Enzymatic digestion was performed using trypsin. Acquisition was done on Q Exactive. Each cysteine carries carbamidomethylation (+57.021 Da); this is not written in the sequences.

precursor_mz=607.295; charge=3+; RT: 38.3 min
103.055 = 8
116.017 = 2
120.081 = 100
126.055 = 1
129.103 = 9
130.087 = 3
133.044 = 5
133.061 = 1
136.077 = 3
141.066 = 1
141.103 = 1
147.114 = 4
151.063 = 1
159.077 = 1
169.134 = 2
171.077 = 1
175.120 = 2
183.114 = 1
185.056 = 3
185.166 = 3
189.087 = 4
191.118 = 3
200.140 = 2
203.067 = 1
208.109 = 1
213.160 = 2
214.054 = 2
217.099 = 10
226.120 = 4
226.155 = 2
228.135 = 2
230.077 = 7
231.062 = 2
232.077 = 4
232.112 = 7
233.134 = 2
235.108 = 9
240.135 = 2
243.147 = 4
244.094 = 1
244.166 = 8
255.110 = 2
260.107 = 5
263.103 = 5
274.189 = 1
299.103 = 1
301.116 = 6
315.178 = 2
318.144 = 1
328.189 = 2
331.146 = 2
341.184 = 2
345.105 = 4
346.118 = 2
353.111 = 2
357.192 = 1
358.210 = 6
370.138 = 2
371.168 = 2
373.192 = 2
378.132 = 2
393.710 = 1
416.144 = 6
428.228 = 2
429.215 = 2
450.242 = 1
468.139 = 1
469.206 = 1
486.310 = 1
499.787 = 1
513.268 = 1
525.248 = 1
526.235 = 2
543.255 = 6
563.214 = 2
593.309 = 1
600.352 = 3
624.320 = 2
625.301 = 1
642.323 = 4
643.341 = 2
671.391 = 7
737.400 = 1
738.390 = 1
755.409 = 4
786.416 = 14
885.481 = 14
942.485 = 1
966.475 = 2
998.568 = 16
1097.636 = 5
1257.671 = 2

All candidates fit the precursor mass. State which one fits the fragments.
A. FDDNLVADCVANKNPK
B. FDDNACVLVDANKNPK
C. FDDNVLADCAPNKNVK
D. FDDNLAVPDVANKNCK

Option B: FDDNACVLVDANKNPK.

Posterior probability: 0.99
Peak identities: Imm-F (120.081); y1-H2O (129.103); y1-NH3 (130.087); Imm-C(cam) (133.044); y1 (147.114); internal VL-CO (185.166); internal DD-CO (203.067); internal VL (213.160); y2-H2O (226.155); internal DN (230.077); internal DD (231.062); internal AC (232.077); internal CV-CO (232.112); a2 (235.108); internal NK (243.147); y2 (244.166); internal CV (260.107); b2 (263.103); internal DNA (301.116); internal LVD (328.189); internal ACV (331.146); y3-NH3 (341.184); internal DDN (345.105); internal NAC (346.118); internal NKN (357.192); y3 (358.210); internal CVL (373.192); b3 (378.132); y7^2+ (393.710); internal DDNA (416.144); internal ANKN (428.228); internal DANK (429.215); y4 (486.310); y9^2+ (499.787); b5 (563.214); y5 (600.352); y6 (671.391); y7 (786.416); y8 (885.481); y9 (998.568); y10 (1097.636); y11 (1257.671)